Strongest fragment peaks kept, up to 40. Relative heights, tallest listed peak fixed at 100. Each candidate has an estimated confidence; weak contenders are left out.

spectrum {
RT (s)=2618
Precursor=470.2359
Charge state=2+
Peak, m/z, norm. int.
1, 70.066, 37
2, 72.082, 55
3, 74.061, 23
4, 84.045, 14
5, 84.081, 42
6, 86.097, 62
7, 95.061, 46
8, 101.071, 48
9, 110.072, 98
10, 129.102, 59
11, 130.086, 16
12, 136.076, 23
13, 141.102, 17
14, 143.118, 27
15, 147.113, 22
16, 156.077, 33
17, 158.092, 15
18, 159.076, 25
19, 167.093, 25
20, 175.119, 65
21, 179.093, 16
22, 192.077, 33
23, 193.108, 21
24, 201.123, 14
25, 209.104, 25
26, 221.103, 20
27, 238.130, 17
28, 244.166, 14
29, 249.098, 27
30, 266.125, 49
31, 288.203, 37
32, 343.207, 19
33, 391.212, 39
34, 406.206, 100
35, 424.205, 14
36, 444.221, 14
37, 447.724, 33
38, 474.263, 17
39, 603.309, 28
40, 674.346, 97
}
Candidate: (cam)-AHAELGER (0.70); AH(cam)AELGER (0.10)
Same sequence; the site is what is uncertain.
Annotated peaks, taking the likeliest candidate: 84.05 is imm E-18; 86.10 is imm L/I; 101.07 is a1; 110.07 is imm H; 158.09 is y1-17; 175.12 is y1; 209.10 is internal-HA; 238.13 is a2; 266.13 is b2; 406.21 is y7^2; 474.26 is y4; 603.31 is y5; 674.35 is y6

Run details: Sample conditions: organism: Synechococcus; treatment: cyanophage infection. Proteins were proteolysed with trypsin. Data were collected with HCD fragmentation on Q Exactive.